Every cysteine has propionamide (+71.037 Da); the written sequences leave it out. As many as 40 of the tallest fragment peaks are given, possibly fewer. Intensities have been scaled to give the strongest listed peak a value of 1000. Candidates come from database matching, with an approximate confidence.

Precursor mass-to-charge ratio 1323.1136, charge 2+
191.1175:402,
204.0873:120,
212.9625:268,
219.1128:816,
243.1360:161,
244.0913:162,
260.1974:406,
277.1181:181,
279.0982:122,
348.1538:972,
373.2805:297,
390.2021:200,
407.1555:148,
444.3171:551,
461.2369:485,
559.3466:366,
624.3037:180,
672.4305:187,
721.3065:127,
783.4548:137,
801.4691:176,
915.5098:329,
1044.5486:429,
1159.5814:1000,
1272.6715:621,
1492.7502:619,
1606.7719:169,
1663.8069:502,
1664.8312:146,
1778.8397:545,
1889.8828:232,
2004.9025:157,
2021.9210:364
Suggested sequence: AFELYDQDGNGYIDENELDALLK
Probability: 99%
PTMs: none
Molecular formula: C117H173N27O43
Calculated monoisotopic mass: 2644.2181 Da
Error: -2.0 ppm
Intensity explained: 94%
Species: Bos taurus
Neutral mass: 2644.213 Da
Residues the ladder does not order: A1-F2, D6-Q7, G11-Y12, L22-K23
Annotation:
- y2, 260.1974
- y3, 373.2805
- y4, 444.3171
- y5, 559.3466
- y6, 672.4305
- y7, 801.4691
- y8, 915.5098
- y9, 1044.5486
- y10, 1159.5814
- y11, 1272.6715
- y13, 1492.7502
- y14, 1606.7719
- y15, 1663.8069
- y16, 1778.8397
- y18, 2021.9210
- b2, 219.1128
- b3, 348.1538
- b4, 461.2369
- b5, 624.3037
- y7-18, 783.4548
- y17-17, 1889.8828
- y18-17, 2004.9025
- b6-18, 721.3065
- a2, 191.1175
- internal DQ, 244.0913
- internal FE, 277.1181
- internal YD, 279.0982
- internal FEL, 390.2021
- internal YDQ, 407.1555

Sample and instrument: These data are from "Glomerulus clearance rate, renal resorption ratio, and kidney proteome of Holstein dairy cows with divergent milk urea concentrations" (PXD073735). Species of origin: Bos taurus. Experimental condition: strain: German Holstein; material: kidney cortex and medulla; medium: total mixed ration, 15% crude protein. Cleaved with trypsin. Spectra were acquired on Q Exactive HF.